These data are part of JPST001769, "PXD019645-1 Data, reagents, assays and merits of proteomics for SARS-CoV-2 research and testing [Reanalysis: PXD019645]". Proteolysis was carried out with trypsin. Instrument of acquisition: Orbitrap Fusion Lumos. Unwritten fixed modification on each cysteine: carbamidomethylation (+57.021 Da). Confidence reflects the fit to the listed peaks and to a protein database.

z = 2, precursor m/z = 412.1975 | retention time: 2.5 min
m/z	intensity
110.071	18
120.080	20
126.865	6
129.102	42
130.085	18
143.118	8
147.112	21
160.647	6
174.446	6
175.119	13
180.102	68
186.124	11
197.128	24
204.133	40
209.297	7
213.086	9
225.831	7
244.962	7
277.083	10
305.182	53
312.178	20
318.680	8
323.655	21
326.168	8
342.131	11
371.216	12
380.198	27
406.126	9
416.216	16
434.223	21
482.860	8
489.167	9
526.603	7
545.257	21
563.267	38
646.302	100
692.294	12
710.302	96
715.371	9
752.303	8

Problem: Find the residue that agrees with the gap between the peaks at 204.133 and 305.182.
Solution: Observed 101.049, residue mass 101.048, matched to threonine (T).

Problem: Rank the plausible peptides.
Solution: IM[Oxidation]EETGK [very high, 99%]

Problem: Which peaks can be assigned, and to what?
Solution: 129.102 [y1-H2O], 130.085 [y1-NH3], 147.112 [y1], 186.124 [y2-H2O], 197.128 [b2-CH4SO], 204.133 [y2], 305.182 [y3], 326.168 [b3-CH4SO], 380.198 [precursor-CH4SO++], 406.126 [int. M[Oxidation]EE], 416.216 [y4-H2O], 434.223 [y4], 545.257 [y5-H2O], 563.267 [y5], 646.302 [y6-CH4SO], 692.294 [y6-H2O], 710.302 [y6]

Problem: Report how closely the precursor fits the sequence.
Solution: theoretical_mz=412.1969; error=+1.4 ppm.

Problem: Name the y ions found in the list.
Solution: y1, y2, y3, y4, y5 and y6.